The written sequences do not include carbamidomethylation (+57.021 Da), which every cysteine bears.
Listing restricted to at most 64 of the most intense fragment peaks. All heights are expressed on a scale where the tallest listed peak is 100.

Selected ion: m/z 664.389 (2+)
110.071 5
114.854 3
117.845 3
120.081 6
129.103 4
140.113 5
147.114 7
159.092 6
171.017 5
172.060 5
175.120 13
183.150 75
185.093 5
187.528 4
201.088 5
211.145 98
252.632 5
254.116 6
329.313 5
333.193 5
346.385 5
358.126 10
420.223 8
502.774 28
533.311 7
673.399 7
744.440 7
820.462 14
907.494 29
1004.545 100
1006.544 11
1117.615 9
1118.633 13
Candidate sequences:
#1 LPLPSSSILSWK | confident
Modifications: none
Molecular formula: C63H102N14O17
Protein: Huntingtin-interacting protein 1-related protein (HIP1R, O75146)
Residues: 74-85
Organism: Homo sapiens
Measured neutral mass: 1326.763 Da
Residues the ladder does not order: L1-P2, S6-I8
Ion assignments:
129.103: y1-H2O+
147.114: y1+
159.092: immonium W
183.150: a2+
185.093: int PS
211.145: b2+
333.193: y2+
420.223: y3+
502.774: y9++
533.311: y4+
820.462: y7+
907.494: y8+
1004.545: y9+
1117.615: y10+

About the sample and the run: In terms of species, the sample is from Homo sapiens. The data were collected using HCD fragmentation.